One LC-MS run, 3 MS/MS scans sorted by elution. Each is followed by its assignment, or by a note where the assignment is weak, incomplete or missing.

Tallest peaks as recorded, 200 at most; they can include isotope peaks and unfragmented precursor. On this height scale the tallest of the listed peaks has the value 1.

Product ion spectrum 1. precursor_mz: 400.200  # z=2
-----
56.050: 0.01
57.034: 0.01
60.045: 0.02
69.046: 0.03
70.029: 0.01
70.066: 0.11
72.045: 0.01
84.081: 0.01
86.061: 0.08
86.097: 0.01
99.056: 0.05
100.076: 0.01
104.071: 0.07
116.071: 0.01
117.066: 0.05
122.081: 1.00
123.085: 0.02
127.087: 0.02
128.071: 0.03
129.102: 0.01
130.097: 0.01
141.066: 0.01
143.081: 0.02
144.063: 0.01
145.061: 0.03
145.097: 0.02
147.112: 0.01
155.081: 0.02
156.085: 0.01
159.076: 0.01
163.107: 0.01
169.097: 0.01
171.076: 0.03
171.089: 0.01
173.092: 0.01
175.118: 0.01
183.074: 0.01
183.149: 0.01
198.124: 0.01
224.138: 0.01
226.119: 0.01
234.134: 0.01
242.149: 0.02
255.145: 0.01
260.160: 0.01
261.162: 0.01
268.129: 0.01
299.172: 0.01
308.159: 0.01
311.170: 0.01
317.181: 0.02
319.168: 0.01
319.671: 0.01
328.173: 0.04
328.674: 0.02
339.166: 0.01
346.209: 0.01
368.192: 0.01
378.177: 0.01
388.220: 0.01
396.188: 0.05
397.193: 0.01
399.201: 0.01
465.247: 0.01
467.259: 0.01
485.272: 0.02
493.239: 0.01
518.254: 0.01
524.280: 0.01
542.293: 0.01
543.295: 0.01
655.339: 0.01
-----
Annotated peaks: imm. S (60.045), imm. P (70.066), imm. K-NH3 (84.081), a2 (117.066), y1-H2O (129.102), b2 (145.061), y1 (147.112), y2-H2O (242.149), y2 (260.160), y2 M+1 (261.162), y3-H2O (299.172), y3 (317.181), y7 2+ (328.173), y7 2+ M+1 (328.674), y4 (388.220), y5 (485.272), y6 (542.293), y6 M+1 (543.295), y7 (655.339)
Best match: GSP(+15.99)GPAGP(+15.99)K
Match probability: 75%
Close rivals: another sequence or form (25%)

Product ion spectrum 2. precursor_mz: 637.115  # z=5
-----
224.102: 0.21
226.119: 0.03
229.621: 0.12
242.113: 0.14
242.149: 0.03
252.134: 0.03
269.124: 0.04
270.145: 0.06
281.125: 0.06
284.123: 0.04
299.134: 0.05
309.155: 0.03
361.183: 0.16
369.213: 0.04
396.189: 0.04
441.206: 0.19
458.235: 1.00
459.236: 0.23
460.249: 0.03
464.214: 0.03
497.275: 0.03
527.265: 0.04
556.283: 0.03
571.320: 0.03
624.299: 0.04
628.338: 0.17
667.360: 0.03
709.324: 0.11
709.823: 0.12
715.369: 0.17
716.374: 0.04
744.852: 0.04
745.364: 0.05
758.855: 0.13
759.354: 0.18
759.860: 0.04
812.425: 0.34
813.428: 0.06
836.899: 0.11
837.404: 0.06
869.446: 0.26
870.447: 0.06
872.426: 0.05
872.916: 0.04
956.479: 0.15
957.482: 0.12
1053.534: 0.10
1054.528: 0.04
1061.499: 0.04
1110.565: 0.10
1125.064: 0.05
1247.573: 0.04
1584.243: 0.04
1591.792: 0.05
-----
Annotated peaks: b3-H2O (224.102), internal AGP (226.119), y4 2+ (229.621), b3 (242.113), internal GPP (252.134), internal P(+15.99)GV (270.145), b4-H2O (281.125), internal PGE (284.123), b4 (299.134), internal GPPG (309.155), y3 (361.183), internal P(+15.99)GVV (369.213), b5 (396.189), y4-NH3 (441.206), y4 (458.235), y4 M+1 (459.236), internal PPGPD (464.214), internal P(+15.99)GVVGA (497.275), y11 2+ (527.265), y5 (571.320), y6 (628.338), b16 2+ (709.324), b16 2+ M+1 (709.823), y7 (715.369), y7 M+1 (716.374), b17 2+ (758.855), b17 2+ M+1 (759.354), b17 2+ M+2 (759.860), y8 (812.425), y8 M+1 (813.428), b19 2+ (836.899), b19 2+ M+1 (837.404), y9 (869.446), y9 M+1 (870.447), b20 2+ (872.426), y10 (956.479), y10 M+1 (957.482), y11 (1053.534), b12 (1061.499), y12 (1110.565), b14 (1247.573)
Best match: GPSGPPGPDGNKGEP(+15.99)GVVGAVGTAGPSGPSGLPGER
Match probability: 70%
Close rivals: another sequence or form (30%)

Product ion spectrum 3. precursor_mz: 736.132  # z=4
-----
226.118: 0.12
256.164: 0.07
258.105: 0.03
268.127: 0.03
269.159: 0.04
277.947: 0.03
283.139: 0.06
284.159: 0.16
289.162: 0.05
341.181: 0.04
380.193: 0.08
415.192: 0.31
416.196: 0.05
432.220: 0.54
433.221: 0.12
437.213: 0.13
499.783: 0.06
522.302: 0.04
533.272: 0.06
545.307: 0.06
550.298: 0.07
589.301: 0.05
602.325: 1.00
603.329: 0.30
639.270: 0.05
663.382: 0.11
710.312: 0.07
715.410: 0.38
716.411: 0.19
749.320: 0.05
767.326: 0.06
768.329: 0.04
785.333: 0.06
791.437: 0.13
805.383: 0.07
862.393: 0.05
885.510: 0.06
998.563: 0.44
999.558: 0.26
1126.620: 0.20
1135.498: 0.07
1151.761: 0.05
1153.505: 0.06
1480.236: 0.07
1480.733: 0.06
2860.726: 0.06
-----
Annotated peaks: internal PQ (226.118), internal GPP(+15.99) (268.127), internal GPQ (283.139), internal P(+15.99)GI (284.159), internal GLP(+15.99)G (341.181), internal PGPQ (380.193), y4-NH3 (415.192), y4-NH3 M+1 (416.196), y4 (432.220), y4 M+1 (433.221), internal PGPQG (437.213), y10 2+ (499.783), y5 (545.307), internal PGPQGL (550.298), y6 (602.325), y6 M+1 (603.329), b8-H2O (639.270), b9-H2O (710.312), y7 (715.410), y7 M+1 (716.411), b10-H2O (767.326), b10-H2O M+1 (768.329), b10 (785.333), y9 (885.510), y10 (998.563), y10 M+1 (999.558), y12 (1126.620), b14-H2O (1135.498), b14 (1153.505)
Best match: GPSGEAGTAGPP(+15.99)GTPGPQGLLGAP(+15.99)GILGLP(+15.99)GSR
Match probability: 35%
Close rivals: another sequence or form (65%)

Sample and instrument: The sample under study is from Homo sapiens. Proteins were digested with trypsin. Spectra from LTQ Orbitrap Velos.